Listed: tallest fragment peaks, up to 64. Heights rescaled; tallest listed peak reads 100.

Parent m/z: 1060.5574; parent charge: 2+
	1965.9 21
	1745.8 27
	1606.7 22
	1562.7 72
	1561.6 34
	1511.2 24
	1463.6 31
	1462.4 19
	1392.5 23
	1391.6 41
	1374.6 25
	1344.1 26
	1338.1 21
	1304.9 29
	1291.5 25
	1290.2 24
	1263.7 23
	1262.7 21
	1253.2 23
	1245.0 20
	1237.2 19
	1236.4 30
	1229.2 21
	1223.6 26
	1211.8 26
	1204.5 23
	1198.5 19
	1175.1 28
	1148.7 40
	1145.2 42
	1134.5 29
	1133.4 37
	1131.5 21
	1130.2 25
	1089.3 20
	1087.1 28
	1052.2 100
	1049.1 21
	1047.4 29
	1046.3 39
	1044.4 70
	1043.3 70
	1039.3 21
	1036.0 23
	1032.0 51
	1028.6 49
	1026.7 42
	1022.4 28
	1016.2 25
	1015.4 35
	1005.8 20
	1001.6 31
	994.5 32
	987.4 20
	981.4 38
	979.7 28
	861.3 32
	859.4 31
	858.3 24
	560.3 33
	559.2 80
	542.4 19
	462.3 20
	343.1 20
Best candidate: (+229.16)-LTDVAEEC(+57.02)QNNQLK(+229.16)
Assignment confidence: high
Molecular formula: C83[13C]8H152N22[15N]2O31S
Calculated monoisotopic mass: 2119.0985 Da
Matched intensity: 20%
Cleavages seen: 6 of 13
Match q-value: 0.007
Organism: Homo sapiens
Observed mass: 2119.100 Da
Order not shown by the fragments: T2-D3, C8-K14
Peak annotations:
| m/z | ion |
|---|---|
| 343.1 | b1 |
| 559.2 | b3 |
| 560.3 | b3+i |
| 858.3 | b6 |
| 987.4 | b7 |
| 1133.4 | y7 |
| 1134.5 | y7+i |
| 1262.7 | y8 |
| 1374.6 | y9-NH3 |
| 1391.6 | y9 |
| 1392.5 | y9+i |
| 1462.4 | y10 |
| 1561.6 | y11 |

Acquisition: Sample: Homo sapiens. The enzyme used for digestion was trypsin. Instrument: Orbitrap Fusion; fragmentation: CID. Fragments were measured at unit resolution, so match them within 0.5 m/z.